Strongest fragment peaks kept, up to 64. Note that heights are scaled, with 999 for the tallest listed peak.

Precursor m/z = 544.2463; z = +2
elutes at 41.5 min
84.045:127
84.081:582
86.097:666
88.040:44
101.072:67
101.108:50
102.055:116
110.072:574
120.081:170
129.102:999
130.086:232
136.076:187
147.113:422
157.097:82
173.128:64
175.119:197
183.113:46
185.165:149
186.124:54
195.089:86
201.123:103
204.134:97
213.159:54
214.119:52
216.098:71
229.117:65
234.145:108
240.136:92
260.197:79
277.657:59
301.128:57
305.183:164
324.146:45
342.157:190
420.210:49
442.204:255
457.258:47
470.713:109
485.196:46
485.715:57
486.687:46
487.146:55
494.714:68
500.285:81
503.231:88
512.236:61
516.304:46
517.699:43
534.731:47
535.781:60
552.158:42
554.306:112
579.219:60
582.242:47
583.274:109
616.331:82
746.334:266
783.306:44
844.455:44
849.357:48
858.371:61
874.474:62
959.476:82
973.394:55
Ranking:
1) FGHYYDASK (prob. 0.99)
Chemical formula: C51H66N12O15
Backbone bonds with an ion: 8 of 8
Taxon: Homo sapiens
Precursor neutral mass: 1086.478 Da
Residues the ladder does not order: none
Ions assigned: 147.113 -> y(1) | 234.145 -> y(2) | 305.183 -> y(3) | 420.210 -> y(4) | 583.274 -> y(5) | 746.334 -> y(6) | 442.204 -> y(7)^2 | 470.713 -> y(8)^2 | 342.157 -> b(3) | 783.306 -> b(6) | 129.102 -> y(1)-H2O | 130.086 -> y(1)-NH3 | 324.146 -> b(3)-H2O | 579.219 -> internal-HYYD | 84.081 -> imm(K-NH3) | 88.040 -> imm(D) | 101.108 -> imm(K) | 110.072 -> imm(H) | 120.081 -> imm(F) | 136.076 -> imm(Y)

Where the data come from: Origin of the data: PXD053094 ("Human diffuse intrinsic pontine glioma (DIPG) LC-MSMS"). organism=Homo sapiens. Recorded for this sample: material: anti-Flag immunoprecipitate from whole-cell lysate; extract: Flag affinity pull-down, SDS-PAGE gel bands. The digesting enzyme was trypsin. Fragmentation was carried out by HCD, with Q Exactive HF as the instrument.